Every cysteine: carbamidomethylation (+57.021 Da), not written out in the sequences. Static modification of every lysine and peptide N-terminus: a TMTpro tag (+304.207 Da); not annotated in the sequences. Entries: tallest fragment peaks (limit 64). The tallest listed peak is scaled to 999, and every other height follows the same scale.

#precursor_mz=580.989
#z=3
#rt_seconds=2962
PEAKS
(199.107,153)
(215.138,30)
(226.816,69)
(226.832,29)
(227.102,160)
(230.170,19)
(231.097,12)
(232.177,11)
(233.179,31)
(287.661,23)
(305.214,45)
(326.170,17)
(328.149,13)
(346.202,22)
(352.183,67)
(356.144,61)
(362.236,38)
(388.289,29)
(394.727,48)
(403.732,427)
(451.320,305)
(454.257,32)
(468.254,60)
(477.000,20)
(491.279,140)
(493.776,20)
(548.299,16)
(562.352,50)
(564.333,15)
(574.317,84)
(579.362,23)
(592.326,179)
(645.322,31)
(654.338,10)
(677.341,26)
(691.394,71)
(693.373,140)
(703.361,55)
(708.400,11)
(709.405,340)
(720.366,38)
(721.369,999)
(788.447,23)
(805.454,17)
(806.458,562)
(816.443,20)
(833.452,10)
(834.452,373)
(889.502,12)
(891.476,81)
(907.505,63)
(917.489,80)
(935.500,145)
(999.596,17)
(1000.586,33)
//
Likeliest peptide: GETQ(deam)LTPEEK
Conf.: confident
PTMs: deamidation on Q4; Chemical formula: C63[13C]14H127N13[15N]4O27; Explained intensity: 87%; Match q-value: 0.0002; Neutral mass: 1739.945 Da; Residues the ladder does not order: none
Explained peaks: 451.320 -> y1 | 709.405 -> y3 | 806.458 -> y4 | 403.732 -> y4^2+ | 907.505 -> y5 | 454.257 -> y5^2+ | 362.236 -> b1 | 491.279 -> b2 | 592.326 -> b3 | 721.369 -> b4 | 834.452 -> b5 | 935.500 -> b6 | 562.352 -> y2-H2O | 691.394 -> y3-H2O | 346.202 -> y3-H2O^2+ | 788.447 -> y4-H2O | 394.727 -> y4-H2O^2+ | 889.502 -> y5-H2O | 574.317 -> b3-H2O | 703.361 -> b4-H2O | 816.443 -> b5-H2O | 917.489 -> b6-H2O | 564.333 -> a3 | 693.373 -> a4 | 199.107 -> int(TP) | 215.138 -> int(LT) | 227.102 -> int(PE) | 231.097 -> int(ET) | 328.149 -> int(TPE) | 356.144 -> int(PEE) | 305.214 -> whole tag

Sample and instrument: Cleavage enzyme: trypsin. Analysis was carried out on Orbitrap Fusion Lumos.